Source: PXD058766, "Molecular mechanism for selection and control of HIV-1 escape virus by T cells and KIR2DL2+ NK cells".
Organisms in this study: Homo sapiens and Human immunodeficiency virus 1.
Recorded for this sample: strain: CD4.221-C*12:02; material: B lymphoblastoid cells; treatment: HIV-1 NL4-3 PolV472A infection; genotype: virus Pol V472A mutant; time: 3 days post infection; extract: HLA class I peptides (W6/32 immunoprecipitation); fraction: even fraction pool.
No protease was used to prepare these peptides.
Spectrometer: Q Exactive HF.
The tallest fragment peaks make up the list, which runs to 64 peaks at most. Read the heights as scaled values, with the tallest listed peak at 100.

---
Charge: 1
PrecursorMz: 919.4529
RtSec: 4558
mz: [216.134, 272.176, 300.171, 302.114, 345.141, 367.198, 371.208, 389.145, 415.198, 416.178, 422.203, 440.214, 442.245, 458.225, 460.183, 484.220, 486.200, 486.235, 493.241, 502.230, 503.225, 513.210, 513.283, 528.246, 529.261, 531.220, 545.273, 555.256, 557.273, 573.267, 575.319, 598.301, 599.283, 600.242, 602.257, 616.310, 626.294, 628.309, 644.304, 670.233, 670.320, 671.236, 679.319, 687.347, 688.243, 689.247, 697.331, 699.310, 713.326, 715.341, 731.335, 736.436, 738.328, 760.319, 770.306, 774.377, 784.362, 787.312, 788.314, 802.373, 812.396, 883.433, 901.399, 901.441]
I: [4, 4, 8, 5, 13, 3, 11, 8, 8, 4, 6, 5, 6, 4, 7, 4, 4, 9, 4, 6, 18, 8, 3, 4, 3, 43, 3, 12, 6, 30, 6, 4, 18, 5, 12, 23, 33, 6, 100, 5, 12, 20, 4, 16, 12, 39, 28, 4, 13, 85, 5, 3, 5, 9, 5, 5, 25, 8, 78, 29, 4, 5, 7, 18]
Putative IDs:
#1 AASDWLASV - 98%
Molecular formula: C41H62N10O14
Error: +1.0 ppm
Explained intensity: 57%
Bond coverage: 5 of 8
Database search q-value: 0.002
Protein match: Focadhesin (FOCAD, Q5VW36)
Protein positions: 430-438
Order taken from the database: A1-D4
Fragment annotation: y5 at 575.319; b4 at 345.141; b5 at 531.220; b6 at 644.304; b7 at 715.341; b8 at 802.373; b5-H2O at 513.210; b6-H2O at 626.294; b7-H2O at 697.331; b8-H2O at 784.362; a5 at 503.225; a6 at 616.310; a7 at 687.347; a8 at 774.377; p-H2O at 901.441; int WL-CO at 272.176; int WL at 300.171; int DW at 302.114; int WLA at 371.208; int SDW at 389.145; int DWL at 415.198; int ASDW at 460.183; int DWLA at 486.235; int SDWL at 502.230